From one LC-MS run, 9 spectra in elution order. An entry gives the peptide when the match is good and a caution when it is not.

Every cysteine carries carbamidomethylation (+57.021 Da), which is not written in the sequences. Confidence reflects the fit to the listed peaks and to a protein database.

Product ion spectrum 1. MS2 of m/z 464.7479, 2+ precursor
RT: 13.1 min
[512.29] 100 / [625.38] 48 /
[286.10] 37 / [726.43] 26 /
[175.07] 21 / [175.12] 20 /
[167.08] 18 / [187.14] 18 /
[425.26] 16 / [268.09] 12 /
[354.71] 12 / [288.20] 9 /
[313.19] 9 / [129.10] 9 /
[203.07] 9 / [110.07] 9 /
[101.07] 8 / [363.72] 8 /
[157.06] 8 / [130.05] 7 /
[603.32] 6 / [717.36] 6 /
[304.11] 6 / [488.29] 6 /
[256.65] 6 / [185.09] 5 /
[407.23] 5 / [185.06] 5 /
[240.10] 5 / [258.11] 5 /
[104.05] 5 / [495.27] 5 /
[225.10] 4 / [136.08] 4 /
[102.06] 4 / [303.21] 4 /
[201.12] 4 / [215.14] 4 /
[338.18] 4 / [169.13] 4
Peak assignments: 175.12 y1; 288.20 y2; 425.26 y3; 512.29 y4; 256.65 y4(2+); 495.27 y4-17; 102.06 a1; 338.18 int SHL; 104.05 imm. M; 110.07 imm. H
Call: ERMSHLR (prob. 25%); else DSIPNGLGR (prob. 5%)
More than one peptide fits the precursor and some of the fragments.

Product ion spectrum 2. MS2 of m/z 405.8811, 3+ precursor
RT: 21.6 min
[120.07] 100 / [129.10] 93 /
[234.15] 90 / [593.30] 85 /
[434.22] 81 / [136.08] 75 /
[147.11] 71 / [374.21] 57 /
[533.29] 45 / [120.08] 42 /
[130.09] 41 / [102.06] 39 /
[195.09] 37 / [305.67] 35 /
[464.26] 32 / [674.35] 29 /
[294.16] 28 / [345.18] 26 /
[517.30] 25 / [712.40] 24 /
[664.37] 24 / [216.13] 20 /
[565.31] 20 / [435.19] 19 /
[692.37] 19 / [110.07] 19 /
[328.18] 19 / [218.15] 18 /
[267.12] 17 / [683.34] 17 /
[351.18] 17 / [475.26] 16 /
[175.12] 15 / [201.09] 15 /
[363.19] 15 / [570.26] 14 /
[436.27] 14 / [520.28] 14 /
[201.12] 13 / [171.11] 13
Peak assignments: 147.11 y1; 234.15 y2; 363.19 y3; 434.22 y4; 533.29 y5; 570.26 b4; 683.34 b5; 129.10 y1-18; 130.09 y1-17; 216.13 y2-18; 345.18 y3-18; 520.28 int KDYL; 102.06 imm. E; 136.08 imm. Y
Call: YKDYLVAESK (prob. 98%)
Monoisotopic mass: 1214.6183 Da
Matched intensity: 46%
Bonds covered: 6 of 9
Order taken from the database: Y1-Y4

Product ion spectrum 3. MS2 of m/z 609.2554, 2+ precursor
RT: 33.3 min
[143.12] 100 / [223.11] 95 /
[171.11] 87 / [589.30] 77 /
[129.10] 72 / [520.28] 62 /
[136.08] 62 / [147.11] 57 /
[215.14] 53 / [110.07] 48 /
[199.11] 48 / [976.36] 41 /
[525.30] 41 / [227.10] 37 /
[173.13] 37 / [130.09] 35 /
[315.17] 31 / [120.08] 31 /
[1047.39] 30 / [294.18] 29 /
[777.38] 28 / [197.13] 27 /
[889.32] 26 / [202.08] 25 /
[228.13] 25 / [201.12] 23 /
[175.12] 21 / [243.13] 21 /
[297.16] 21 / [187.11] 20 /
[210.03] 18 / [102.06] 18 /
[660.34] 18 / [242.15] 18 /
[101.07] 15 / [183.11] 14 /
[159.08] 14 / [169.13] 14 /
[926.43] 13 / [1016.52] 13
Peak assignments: -
Call: none found

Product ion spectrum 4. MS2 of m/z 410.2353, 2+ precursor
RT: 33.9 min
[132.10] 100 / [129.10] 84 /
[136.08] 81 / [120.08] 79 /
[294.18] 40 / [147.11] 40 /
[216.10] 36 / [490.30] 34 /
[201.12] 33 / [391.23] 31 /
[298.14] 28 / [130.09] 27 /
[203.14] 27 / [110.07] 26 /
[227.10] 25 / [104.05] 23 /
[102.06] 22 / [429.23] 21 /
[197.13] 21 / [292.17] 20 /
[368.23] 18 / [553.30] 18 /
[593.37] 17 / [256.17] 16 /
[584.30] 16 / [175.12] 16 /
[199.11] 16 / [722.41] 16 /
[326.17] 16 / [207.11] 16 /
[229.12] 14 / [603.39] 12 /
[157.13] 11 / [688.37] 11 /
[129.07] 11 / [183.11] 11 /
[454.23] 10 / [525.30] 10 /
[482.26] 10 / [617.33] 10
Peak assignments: -
Call: no reliable match

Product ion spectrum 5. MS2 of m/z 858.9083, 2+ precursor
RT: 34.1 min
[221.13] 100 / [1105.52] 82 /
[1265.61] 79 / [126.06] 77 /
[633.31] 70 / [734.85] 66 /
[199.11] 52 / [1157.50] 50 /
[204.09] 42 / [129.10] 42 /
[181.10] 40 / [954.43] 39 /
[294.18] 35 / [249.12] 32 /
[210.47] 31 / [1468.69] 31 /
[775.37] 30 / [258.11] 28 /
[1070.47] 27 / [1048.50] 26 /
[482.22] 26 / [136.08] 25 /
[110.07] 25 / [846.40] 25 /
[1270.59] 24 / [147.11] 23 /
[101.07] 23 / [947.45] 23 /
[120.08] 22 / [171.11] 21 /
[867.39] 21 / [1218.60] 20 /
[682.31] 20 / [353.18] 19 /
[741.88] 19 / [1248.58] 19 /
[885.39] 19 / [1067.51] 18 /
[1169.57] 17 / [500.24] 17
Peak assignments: -
Call: not identified

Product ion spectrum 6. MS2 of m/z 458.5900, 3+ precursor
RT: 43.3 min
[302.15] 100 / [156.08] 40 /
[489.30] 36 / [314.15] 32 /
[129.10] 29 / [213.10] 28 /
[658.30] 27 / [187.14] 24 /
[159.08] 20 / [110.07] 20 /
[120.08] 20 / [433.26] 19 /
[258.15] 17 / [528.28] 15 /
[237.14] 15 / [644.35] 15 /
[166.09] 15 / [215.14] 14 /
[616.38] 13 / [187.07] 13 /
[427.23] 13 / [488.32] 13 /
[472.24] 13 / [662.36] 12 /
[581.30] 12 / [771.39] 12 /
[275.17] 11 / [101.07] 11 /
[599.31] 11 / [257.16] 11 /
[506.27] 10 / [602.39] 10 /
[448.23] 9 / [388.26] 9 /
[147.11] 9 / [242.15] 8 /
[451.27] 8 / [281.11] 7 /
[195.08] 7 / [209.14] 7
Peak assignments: -
Call: no peptide assigned

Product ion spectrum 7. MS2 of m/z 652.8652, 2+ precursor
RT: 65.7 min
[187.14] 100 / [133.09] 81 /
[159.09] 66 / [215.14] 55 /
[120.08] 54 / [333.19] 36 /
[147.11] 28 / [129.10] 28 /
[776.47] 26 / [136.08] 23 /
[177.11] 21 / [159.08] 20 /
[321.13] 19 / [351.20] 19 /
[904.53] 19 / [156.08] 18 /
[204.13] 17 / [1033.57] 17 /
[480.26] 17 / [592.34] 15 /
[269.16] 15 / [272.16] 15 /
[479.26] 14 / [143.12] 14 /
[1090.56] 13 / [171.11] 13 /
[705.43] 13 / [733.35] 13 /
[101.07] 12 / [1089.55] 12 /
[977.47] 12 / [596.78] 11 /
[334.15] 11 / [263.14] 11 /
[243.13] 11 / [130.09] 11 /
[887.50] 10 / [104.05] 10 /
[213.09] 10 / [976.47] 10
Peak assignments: -
Call: unknown

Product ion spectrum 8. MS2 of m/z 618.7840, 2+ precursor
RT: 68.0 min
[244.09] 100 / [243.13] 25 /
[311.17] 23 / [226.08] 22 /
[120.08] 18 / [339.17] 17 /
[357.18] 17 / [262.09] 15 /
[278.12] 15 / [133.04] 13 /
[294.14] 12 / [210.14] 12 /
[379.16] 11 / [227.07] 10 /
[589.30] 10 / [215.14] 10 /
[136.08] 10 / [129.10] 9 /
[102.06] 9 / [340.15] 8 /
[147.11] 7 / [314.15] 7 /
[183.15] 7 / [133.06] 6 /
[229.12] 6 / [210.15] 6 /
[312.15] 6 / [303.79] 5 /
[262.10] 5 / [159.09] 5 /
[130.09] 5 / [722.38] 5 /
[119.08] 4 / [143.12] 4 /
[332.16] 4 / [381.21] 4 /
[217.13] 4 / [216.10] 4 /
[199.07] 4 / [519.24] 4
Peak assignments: -
Call: not identified

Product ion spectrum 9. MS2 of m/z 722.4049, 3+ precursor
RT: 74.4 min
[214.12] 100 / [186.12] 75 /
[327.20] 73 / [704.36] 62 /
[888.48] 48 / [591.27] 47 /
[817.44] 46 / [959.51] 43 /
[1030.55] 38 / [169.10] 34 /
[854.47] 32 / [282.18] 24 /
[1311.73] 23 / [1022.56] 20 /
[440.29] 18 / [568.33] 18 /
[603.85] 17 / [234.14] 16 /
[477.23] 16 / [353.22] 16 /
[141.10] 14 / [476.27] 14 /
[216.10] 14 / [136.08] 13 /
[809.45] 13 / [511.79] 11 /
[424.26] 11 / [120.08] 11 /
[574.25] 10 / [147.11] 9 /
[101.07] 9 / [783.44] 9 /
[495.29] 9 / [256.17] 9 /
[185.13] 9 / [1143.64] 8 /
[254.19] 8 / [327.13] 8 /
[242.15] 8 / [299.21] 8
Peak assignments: -
Call: no peptide assigned

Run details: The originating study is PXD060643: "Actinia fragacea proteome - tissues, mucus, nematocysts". Organism: Actinia fragacea. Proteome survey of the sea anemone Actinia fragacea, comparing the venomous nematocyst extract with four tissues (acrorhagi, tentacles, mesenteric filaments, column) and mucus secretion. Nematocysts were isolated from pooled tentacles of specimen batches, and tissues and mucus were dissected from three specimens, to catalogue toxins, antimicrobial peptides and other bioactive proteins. The sample: extract: SDT buffer protein extract, trypsin digest. The digestion used trypsin. Precursors were fragmented using HCD; instrument: Q Exactive HF.